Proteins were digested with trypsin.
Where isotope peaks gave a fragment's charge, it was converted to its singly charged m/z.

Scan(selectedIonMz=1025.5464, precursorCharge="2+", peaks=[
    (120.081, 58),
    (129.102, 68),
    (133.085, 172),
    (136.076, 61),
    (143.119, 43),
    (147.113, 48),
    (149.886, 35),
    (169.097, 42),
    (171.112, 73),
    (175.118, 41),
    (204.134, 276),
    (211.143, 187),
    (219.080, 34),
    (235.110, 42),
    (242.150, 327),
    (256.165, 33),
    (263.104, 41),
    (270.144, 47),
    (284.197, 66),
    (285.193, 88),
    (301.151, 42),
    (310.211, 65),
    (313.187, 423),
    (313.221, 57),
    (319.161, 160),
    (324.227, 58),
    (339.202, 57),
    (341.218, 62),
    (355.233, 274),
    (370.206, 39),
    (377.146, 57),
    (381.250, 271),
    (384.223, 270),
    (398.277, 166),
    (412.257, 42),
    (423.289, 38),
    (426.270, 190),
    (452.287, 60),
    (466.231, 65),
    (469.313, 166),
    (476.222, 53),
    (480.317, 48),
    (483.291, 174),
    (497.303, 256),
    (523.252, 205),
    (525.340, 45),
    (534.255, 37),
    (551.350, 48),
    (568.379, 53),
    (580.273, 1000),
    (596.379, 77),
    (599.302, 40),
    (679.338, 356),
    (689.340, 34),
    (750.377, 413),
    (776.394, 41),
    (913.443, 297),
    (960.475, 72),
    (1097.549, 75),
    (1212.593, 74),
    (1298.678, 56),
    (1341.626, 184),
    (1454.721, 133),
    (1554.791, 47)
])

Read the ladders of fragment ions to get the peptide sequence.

The precursor, m/z 1025.5464 with charge state 2+, has neutral mass 2049.078 Da.

Series: y; read from: C-terminus; start: water plus a proton (19.018):
y1 147.113: +128.095 = K
y2 204.134: +57.021 = G
y3 319.161: +115.027 = D
y4 466.231: +147.070 = F
y5 523.252: +57.021 = G
y6 580.273: +57.021 = G
y7 679.338: +99.065 = V
y8 750.377: +71.039 = A
y9 913.443: +163.066 = Y
y11 1097.549: +184.106 = a gap (could be A + L/I, in either order)
y12 1212.593: +115.044 = D
y13 1341.626: +129.033 = E
y14 1454.721: +113.095 = L/I
Difference between MH+ and the last y ion: 595.36 = an unread stretch

Beginning at a proton (1.007), read the b ions from the N-terminus:
b? 256.165: +255.158 = a gap (could be R + V, in either order)
b? 313.187: +57.022 = G
b? 426.270: +113.083 = L/I
b? 497.303: +71.033 = A
b? 596.379: +99.076 = V

Reading, N- to C-terminus: (255.158 Da)GLAVLED(184.106 Da)YAVGGFDGK (unresolved stretches are given as masses). I and L are not distinguished.

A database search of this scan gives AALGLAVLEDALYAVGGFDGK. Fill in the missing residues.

Gap 255.158 -> AAL (255.158)
Gap 184.106 -> AL (184.121)
Total: 2049.078 Da calculated, 2049.078 Da from the precursor.

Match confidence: 0.99
Peak identities: F immonium (120.081) | y1-H2O (129.102) | Y immonium (136.076) | LG-CO internal (143.119) | y1 (147.113) | LG internal (171.112) | y2 (204.134) | YA internal (235.110) | ALG internal (242.150) | b3 (256.165) | FD internal (263.104) | LGL internal (284.197) | a4 (285.193) | y3-H2O (301.151) | b4 (313.187) | y3 (319.161) | GLAV internal (341.218) | ALGL internal (355.233) | GGFD internal (377.146) | a5 (398.277) | b5 (426.270) | y4 (466.231) | a6 (469.313) | b6 (497.303) | y5 (523.252) | a7 (568.379) | y6 (580.273) | b7 (596.379) | y7 (679.338) | y8 (750.377) | y9 (913.443) | y11 (1097.549) | y12 (1212.593) | y13 (1341.626) | y14 (1454.721)